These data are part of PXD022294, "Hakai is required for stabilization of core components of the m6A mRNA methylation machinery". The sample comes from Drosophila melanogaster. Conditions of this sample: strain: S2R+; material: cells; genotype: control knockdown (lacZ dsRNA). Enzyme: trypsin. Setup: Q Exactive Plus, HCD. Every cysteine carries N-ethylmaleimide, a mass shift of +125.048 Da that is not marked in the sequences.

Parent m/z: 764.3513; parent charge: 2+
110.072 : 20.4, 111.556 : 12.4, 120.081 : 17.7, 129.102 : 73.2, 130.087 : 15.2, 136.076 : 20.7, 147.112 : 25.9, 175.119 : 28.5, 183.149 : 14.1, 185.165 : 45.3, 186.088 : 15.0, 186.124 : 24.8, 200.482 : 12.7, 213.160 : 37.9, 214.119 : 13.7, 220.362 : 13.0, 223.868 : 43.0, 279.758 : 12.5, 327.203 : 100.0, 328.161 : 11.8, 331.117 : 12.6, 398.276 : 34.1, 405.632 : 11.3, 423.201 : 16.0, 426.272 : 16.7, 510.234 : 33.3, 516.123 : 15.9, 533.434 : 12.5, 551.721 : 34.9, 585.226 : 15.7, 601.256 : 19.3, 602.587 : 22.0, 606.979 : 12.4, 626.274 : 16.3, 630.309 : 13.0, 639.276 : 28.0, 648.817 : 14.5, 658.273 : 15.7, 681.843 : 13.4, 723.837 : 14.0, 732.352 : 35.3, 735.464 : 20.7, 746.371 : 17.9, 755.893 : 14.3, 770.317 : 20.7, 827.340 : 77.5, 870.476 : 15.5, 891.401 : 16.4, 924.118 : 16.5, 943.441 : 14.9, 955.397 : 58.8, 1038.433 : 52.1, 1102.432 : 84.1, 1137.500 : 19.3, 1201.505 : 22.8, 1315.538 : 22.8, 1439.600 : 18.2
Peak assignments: {"175.119": "y1 +R", "423.201": "y3 +M[Oxidation]T", "510.234": "y4 +S", "639.276": "y5 +E", "770.317": "y6 +M", "827.340": "y7 +G", "955.397": "y8 +Q", "1102.432": "y9 +M[Oxidation]", "551.721": "y9^2+", "1201.505": "y10 +V", "601.256": "y10^2+", "1315.538": "y11 +N", "658.273": "y11^2+", "213.160": "b2 +VL", "327.203": "b3 +N", "426.272": "b4 +V", "891.401": "y8-CH4SO", "1038.433": "y9-CH4SO", "1137.500": "y10-CH4SO", "626.274": "y11-CH4SO^2+", "185.165": "a2", "398.276": "a4", "732.352": "precursor-CH4SO^2+", "186.088": "QG internal", "186.124": "NV-CO internal", "214.119": "NV internal"}
Interpretation: VLNVM[Oxidation]QGMESM[Oxidation]TR (99%)
PTMs: oxidation on M5 and oxidation on M11
Elemental formula: C60H106N18O22S3
Matched intensity: 61%
Protein: E3 ubiquitin-protein ligase UBR1 (Ubr1, Q9VX91)
Residues: 525-537
Measured neutral mass: 1526.688 Da
Residues whose order the peaks leave open: V1-L2, M11-T12